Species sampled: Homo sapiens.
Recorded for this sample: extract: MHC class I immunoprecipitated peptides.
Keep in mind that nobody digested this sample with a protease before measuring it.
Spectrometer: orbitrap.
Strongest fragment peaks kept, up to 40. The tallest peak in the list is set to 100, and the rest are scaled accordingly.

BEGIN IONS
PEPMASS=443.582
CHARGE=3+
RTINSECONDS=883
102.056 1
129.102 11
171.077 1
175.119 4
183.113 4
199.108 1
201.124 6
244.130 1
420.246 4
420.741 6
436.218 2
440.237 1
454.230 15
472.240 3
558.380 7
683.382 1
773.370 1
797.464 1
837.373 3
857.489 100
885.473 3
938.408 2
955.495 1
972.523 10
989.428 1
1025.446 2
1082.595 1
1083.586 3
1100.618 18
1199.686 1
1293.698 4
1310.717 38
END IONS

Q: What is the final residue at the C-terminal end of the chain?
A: R, arginine.

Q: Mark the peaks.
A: 857.489 (y(7)), 1100.618 (y(9)), 454.230 (b(4)-H2O), 972.523 (y(8)), 558.380 (y(4)), 420.741 (y(7)-NH3^2+), 201.124 (a(2)), 420.246 (y(7)-H2O^2+), 175.119 (y(1)), 1083.586 (y(9)-NH3), 472.240 (b(4)), 955.495 (y(8)-NH3), 102.056 (a(1)), 1199.686 (y(10)), 244.130 (int. KD), 683.382 (int. PSDRKV)

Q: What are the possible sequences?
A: EVKDPSDRKVR (0.99)

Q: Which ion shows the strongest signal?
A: The peak at m/z 857.489 is assigned to y(7), which represents the last 7 residues (PSDRKVR), charge 1+.

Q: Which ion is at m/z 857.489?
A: The signal at m/z 857.489 corresponds to y(7), namely the last 7 residues (PSDRKVR), charge 1+.